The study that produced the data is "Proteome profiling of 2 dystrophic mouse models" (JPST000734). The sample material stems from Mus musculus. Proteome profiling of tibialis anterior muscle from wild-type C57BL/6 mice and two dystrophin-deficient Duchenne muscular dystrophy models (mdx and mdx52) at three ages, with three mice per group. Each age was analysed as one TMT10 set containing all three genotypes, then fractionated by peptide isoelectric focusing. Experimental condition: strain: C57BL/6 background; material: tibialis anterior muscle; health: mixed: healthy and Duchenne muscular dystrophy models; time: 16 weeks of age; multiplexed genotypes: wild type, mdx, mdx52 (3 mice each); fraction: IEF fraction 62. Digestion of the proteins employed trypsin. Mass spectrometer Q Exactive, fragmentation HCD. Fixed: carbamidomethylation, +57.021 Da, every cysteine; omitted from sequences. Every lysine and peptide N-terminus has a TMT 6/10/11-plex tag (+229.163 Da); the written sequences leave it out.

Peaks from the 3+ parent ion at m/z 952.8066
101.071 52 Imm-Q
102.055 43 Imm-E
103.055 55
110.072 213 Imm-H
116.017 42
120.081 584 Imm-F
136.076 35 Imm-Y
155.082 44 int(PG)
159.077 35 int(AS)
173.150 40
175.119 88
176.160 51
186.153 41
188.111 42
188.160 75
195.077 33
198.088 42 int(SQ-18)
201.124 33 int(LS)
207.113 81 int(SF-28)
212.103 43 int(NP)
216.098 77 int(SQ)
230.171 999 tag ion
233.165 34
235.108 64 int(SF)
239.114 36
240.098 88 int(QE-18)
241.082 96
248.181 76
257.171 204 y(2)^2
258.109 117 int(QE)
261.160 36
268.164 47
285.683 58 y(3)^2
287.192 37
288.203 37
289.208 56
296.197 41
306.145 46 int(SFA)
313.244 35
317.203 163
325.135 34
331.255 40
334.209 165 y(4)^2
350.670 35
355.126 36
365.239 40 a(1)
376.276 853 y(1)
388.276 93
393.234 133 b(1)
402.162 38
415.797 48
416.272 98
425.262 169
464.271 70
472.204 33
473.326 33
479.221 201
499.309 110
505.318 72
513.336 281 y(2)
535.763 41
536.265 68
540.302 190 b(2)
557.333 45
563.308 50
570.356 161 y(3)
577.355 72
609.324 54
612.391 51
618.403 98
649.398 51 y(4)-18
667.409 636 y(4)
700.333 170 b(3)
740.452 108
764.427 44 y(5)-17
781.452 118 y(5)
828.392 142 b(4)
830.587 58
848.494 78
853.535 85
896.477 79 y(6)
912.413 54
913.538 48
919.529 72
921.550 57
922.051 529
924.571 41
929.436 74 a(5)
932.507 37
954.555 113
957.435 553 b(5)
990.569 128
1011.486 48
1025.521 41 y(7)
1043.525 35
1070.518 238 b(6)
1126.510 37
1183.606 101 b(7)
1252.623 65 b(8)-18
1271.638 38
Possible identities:
1. YFCQEILSFASQQEDNPGHK (prob. 99%)
PTMs: only the fixed ones
Formula: C121[13C]8H192N30[15N]2O39S
Calculated mass: 2855.3954 Da
Mass error: +0.9 ppm
Share of listed intensity explained: 62%
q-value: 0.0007
Source protein: Trafficking protein particle complex subunit 10 (Trappc10, Q3TLI0)
Residues: 558-577
Protein's organism: Mus musculus
Observed mass: 2855.398 Da
Order not fixed by the main ion series: S8-Q13